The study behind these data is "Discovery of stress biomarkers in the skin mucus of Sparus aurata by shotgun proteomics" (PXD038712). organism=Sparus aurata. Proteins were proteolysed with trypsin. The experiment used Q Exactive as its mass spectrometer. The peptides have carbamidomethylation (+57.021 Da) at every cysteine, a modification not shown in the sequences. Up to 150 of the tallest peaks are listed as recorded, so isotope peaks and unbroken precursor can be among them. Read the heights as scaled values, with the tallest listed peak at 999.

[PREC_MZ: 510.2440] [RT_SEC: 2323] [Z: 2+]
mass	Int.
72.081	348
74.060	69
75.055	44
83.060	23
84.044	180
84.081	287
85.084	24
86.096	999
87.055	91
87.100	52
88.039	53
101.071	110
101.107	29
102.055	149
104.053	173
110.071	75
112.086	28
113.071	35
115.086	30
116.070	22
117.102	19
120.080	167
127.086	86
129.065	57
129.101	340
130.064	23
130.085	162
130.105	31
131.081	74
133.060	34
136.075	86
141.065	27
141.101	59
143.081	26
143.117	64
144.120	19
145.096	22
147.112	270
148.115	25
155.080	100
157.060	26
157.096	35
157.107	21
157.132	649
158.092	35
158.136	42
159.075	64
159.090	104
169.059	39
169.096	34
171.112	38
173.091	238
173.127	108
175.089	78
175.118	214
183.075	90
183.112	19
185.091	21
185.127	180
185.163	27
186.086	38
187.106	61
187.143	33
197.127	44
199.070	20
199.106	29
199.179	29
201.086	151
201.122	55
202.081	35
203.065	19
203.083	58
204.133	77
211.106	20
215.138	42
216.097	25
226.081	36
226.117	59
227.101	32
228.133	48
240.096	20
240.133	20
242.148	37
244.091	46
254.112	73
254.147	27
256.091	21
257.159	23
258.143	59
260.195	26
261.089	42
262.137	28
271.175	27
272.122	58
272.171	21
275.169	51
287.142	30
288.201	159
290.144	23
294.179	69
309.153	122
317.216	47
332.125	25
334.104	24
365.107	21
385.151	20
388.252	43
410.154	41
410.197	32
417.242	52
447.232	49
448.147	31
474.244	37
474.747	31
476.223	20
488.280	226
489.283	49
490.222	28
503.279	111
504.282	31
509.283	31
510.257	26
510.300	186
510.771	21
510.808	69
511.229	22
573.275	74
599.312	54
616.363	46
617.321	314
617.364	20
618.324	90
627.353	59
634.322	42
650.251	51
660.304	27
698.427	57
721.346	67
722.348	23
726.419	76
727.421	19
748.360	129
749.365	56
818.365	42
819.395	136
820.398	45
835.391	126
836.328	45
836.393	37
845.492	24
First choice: EAAMEAELR
Probability correct: 99%
Other candidates: none in contention
Elemental formula: C41H70N12O16S; Theoretical neutral mass: 1018.4753 Da; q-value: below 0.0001; Order taken from the database: E1-A2
Assigned peaks:
* 84.044 = immonium E-H2O
* 86.096 = immonium L/I
* 87.100 = immonium L/I iso1
* 102.055 = a1
* 104.053 = immonium M
* 112.086 = immonium R-NH3
* 157.107 = y1-H2O
* 158.092 = y1-NH3
* 173.091 = a2
* 175.118 = y1
* 183.075 = b2-H2O
* 201.086 = b2
* 254.112 = b3-H2O
* 271.175 = y2-NH3
* 272.122 = b3
* 288.201 = y2
* 332.125 = int. AME
* 385.151 = b4-H2O
* 417.242 = y3
* 488.280 = y4
* 489.283 = y4 iso1
* 599.312 = y5-H2O
* 617.321 = y5
* 618.324 = y5 iso1
* 748.360 = y6
* 749.365 = y6 iso1
* 819.395 = y7
* 820.398 = y7 iso1